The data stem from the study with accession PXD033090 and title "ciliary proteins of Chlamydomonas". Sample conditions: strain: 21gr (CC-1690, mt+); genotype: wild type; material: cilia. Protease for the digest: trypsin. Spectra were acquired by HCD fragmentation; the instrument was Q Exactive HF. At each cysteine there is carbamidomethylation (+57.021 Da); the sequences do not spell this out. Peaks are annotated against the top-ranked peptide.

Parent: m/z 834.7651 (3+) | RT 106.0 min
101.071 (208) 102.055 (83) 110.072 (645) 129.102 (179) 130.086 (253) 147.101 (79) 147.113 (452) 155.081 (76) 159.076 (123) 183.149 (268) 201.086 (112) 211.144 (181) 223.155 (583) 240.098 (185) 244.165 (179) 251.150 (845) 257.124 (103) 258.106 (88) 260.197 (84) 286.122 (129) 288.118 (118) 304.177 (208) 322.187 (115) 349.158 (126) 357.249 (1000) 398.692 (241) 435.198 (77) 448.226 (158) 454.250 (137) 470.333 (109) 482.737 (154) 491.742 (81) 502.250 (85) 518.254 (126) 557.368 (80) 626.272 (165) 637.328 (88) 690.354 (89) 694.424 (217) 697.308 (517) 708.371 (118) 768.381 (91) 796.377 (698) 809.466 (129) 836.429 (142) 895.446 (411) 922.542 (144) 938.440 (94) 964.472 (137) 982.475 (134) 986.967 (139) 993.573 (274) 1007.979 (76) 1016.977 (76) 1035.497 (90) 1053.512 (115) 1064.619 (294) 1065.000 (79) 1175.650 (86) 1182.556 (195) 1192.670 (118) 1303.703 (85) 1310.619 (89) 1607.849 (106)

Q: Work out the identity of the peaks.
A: y3 = 357.249, b2 = 251.150, b8 = 796.377, imm. H = 110.072, a2 = 223.155, b7 = 697.308, y1 = 147.113, b9 = 895.446, y10 = 1064.619, y9 = 993.573, IP-CO internal = 183.149, y1-NH3 = 130.086, b8^2 = 398.692, y6 = 694.424, imm. Q = 101.071, b3-H2O = 304.177, b12 = 1182.556, EQ-H2O internal = 240.098, IP internal = 211.144, y1-H2O = 129.102, b6 = 626.272, b9^2 = 448.226, b10-H2O^2 = 482.737, y8 = 922.542, b10-H2O = 964.472, b10 = 982.475, b11-H2O^2 = 518.254, b7^2 = 349.158, AS internal = 159.076, SAE internal = 288.118, y11 = 1192.670, b3 = 322.187, b11 = 1053.512, AE internal = 201.086, y4 = 470.333, y15 = 1607.849, QQ internal = 257.124, a8 = 768.381, b11-H2O = 1035.497, b13 = 1310.619, EQ internal = 258.106, y11-NH3 = 1175.650, y12-NH3 = 1303.703, y2 = 260.197, imm. E = 102.055, b10^2 = 491.742, y5 = 557.368, b21-NH3^2 = 1065.000, b20-H2O^2 = 1007.979, b20^2 = 1016.977

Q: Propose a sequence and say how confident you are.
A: HLASCGAVVSAEQQAALDHSIPIK
Reliability: confident, 99%

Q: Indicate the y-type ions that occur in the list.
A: y1, y2, y3, y4, y5, y6, y8, y9, y10, y11 and y15.

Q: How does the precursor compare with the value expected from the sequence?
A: Expected m/z 834.7638; deviation +1.5 ppm.

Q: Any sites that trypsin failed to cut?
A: Count: 0.